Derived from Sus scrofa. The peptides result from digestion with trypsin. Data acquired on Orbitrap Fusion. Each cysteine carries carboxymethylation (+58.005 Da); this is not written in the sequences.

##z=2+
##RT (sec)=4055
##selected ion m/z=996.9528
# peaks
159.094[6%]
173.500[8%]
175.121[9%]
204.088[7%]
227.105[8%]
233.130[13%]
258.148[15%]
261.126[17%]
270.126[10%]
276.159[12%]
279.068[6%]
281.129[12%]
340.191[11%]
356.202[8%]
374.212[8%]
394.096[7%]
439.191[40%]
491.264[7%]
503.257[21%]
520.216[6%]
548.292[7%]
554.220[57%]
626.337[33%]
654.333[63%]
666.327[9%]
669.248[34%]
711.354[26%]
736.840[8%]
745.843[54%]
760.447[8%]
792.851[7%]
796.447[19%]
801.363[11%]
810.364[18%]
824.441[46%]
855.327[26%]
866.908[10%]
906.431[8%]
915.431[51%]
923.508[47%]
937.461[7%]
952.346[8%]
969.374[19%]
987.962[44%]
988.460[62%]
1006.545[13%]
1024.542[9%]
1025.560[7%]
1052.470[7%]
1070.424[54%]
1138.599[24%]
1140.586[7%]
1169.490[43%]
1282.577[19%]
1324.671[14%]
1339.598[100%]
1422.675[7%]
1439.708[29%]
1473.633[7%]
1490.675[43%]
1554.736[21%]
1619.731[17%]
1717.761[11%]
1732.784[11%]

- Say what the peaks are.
  y2+: 276.159
y3+: 439.191
y4+: 554.220
y5+: 669.248
y6+: 855.327
y7+: 969.374
y8+: 1070.424
y12+: 1490.675
y12++: 745.843
y13+: 1619.731
y13++: 810.364
y14++: 866.908
y15++: 915.431
b2+: 261.126
b3+: 374.212
b4+: 503.257
b8+: 923.508
b10+: 1138.599
b11+: 1324.671
b12+: 1439.708
b13+: 1554.736
b14+: 1717.761
y2-H2O+: 258.148
y7-NH3+: 952.346
y12-NH3+: 1473.633
y12-H2O++: 736.840
y13-H2O++: 801.363
y15-H2O++: 906.431
b3-H2O+: 356.202
b9-H2O+: 1006.545
b11-NH3++: 654.333
b12-NH3+: 1422.675
b12-H2O++: 711.354
a2+: 233.130
precursor-H2O++: 987.962
precursor-NH3++: 988.460
DM(diox) internal: 279.068
PIE internal: 340.191
DDM(diox) internal: 394.096
immonium W: 159.094

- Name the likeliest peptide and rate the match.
  YPIEHGIITNWDDM(diox)EK
Confidence: good

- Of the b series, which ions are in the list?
  b2, b3, b4, b8, b10, b11, b12, b13 and b14.

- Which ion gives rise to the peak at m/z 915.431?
  m/z 915.431 is assigned as y15++, that is, the last 15 residues (PIEHGIITNWDDMEK), charge 2+.

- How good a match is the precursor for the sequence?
  Theoretical m/z 996.9540; mass error -1.2 ppm.